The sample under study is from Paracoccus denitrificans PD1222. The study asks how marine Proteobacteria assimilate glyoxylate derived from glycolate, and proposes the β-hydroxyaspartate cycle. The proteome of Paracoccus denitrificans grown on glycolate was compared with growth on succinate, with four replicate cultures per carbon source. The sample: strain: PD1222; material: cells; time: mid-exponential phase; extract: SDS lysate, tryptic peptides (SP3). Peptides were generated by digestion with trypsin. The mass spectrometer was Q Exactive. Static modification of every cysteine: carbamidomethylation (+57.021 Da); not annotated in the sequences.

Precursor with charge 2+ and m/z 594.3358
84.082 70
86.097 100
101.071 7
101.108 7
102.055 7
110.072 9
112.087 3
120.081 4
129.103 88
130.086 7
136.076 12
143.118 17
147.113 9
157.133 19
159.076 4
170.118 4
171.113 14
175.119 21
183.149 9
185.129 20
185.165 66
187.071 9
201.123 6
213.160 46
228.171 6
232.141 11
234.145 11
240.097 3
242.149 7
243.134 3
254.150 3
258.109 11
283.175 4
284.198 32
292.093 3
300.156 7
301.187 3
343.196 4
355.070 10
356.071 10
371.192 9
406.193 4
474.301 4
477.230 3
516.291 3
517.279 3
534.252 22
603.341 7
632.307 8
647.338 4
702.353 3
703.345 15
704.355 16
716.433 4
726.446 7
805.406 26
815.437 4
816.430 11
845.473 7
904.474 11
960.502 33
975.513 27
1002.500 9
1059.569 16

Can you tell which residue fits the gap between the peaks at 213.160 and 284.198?
The gap equals 71.038 and corresponds to alanine (A), which has a residue mass of 71.037.

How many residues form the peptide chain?
13 residues.

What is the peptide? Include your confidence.
LVAVTGIGAGDSK - very high

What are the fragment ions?
mz,ion
147.113,y1
234.145,y2
406.193,y4
477.230,y5
534.252,y6
647.338,y7
704.355,y8
805.406,y9
904.474,y10
975.513,y11
213.160,b2
284.198,b3
129.103,y1-H2O
130.086,y1-NH3
185.165,a2
143.118,internal VA-CO
159.076,internal TG
171.113,internal VA
201.123,internal VT
84.082,Imm-K-NH3
86.097,Imm-L/I
101.108,Imm-K
Looks chimeric with: LAGELADAVNGR (2+), giving y1 175.119, b2 185.129, y2 232.141, b3 242.149, b4 371.192, y5 516.291, y7 702.353, y8 815.437